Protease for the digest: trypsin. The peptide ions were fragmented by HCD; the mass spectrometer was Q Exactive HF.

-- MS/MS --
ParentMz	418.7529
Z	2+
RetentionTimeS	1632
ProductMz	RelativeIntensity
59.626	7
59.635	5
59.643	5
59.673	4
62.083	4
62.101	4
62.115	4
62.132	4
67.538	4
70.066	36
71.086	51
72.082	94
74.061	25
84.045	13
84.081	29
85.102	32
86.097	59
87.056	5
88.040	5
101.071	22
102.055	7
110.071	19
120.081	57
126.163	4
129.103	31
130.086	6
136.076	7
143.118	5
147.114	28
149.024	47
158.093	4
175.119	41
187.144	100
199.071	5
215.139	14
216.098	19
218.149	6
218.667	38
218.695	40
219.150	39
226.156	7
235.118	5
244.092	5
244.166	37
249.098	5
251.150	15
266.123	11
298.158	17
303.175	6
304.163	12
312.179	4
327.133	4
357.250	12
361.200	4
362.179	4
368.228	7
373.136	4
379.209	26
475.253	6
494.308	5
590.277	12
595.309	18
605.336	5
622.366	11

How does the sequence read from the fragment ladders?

Charge 2+ and m/z 418.7529 put the neutral mass of the precursor at 835.491 Da.

Reading the y ions from the C-terminus, with water plus a proton (19.018) as the start:
y1 147.114: +128.096 = K
y2 244.166: +97.052 = P
y3 357.250: +113.084 = L/I
y4 494.308: +137.058 = H
y5 622.366: +128.058 = Q
MH+ minus the last y ion: 214.13 = a gap that may be L/I + T (this step gives no order)

Reading, N- to C-terminus: <214.13>QHLPK (unresolved stretches are given as masses). Any L could be I.

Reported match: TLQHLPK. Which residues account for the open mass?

- TL: calculated 214.132, observed 214.13
The peptide's calculated mass is 835.492 Da.

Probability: 0.99
Fragment ions: 70.066 is immonium P | 74.061 is a1 | 84.045 is immonium Q-NH3 | 84.081 is immonium K-NH3 | 86.097 is immonium L/I | 101.071 is immonium Q | 110.071 is immonium H | 129.103 is y1-H2O | 130.086 is y1-NH3 | 147.114 is y1 | 187.144 is a2 | 215.139 is b2 | 226.156 is y2-H2O | 244.166 is y2 | 303.175 is y5-NH3 2+ | 357.250 is y3 | 368.228 is y6 2+ | 379.209 is int. LQH | 494.308 is y4 | 605.336 is y5-NH3 | 622.366 is y5